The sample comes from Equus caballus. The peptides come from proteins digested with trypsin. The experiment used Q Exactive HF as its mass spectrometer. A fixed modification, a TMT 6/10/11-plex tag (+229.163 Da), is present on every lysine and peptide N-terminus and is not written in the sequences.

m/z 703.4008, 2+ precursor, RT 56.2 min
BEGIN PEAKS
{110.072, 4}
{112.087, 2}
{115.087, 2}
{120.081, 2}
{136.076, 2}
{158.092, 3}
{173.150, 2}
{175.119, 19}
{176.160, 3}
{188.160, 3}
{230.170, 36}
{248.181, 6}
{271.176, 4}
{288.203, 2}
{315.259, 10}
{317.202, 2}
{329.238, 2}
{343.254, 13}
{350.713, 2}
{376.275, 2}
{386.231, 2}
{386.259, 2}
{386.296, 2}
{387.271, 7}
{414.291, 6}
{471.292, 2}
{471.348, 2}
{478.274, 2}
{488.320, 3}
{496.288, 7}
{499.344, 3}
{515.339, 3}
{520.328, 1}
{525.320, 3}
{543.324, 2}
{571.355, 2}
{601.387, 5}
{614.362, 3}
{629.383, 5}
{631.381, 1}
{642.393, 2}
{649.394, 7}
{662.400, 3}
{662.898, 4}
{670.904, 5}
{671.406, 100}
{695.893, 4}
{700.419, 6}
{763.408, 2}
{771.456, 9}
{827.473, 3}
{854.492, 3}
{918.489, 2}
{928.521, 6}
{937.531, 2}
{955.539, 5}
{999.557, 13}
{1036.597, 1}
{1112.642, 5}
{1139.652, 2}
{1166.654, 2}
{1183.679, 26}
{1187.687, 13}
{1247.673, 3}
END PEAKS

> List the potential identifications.
LATNAAM(+15.99)TVLR 99%

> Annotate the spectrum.
* 112.09 = immonium R-17
* 158.09 = y1-17
* 175.12 = y1
* 230.17 = intact tag
* 271.18 = y2-17
* 288.20 = y2
* 315.26 = a1
* 343.25 = b1
* 386.30 = a2
* 387.27 = y3
* 414.29 = b2
* 471.29 = y4-17
* 488.32 = y4
* 515.34 = b3
* 571.36 = y5-64
* 601.39 = a4
* 629.38 = b4
* 642.39 = y6-64
* 671.41 = parent-64(2+)
* 700.42 = b5
* 771.46 = b6
* 827.47 = y8-64
* 854.49 = b7-64
* 918.49 = b7
* 928.52 = y9-64
* 955.54 = b8-64
* 999.56 = y10-64

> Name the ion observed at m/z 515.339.
At m/z 515.339 the ion is b3, which denotes the first 3 residues (LAT), charge 1+.

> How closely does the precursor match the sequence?
Using the theoretical m/z of 703.4054, one obtains an error of -6.5 ppm.